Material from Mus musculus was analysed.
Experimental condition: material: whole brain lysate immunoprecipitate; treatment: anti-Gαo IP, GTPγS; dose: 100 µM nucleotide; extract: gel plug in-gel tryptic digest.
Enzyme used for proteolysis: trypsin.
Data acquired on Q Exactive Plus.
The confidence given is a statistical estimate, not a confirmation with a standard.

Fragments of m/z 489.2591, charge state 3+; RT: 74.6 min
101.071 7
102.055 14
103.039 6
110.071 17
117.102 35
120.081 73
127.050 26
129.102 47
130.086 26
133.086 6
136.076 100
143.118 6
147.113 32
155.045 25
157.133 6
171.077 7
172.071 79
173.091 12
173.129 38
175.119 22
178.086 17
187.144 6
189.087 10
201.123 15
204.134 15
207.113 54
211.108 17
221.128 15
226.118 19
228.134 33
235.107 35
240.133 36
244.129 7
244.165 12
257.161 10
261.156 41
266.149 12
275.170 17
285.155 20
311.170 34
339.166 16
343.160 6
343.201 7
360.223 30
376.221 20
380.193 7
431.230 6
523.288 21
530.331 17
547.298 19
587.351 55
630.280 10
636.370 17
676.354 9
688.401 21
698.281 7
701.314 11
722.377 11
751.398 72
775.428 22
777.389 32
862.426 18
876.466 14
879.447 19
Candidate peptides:
- GNLAYATSTGGIVNK: 0.99
PTMs: none | Mass error: -1.2 ppm | Intensity explained: 41% | Cleavages seen: 10 of 14 | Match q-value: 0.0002 | Protein match: Isoaspartyl peptidase/L-asparaginase (Asrgl1, Q8C0M9) | Location: 195-209 | Species: Mus musculus | Measured neutral mass: 1464.755 Da | Residues whose order the peaks leave open: G1-N2, A4-A6, G11-I12
Peak labels:
147.113: y1+
261.156: y2+
360.223: y3+
530.331: y5+
587.351: y6+
688.401: y7+
775.428: y8+
876.466: y9+
172.071: b2+
285.155: b3+
129.102: y1-H2O+
130.086: y1-NH3+
244.129: y2-NH3+
343.201: y3-NH3+
155.045: b2-NH3+
339.166: b4-NH3+
257.161: a3+
228.134: GGI internal
136.076: imm Y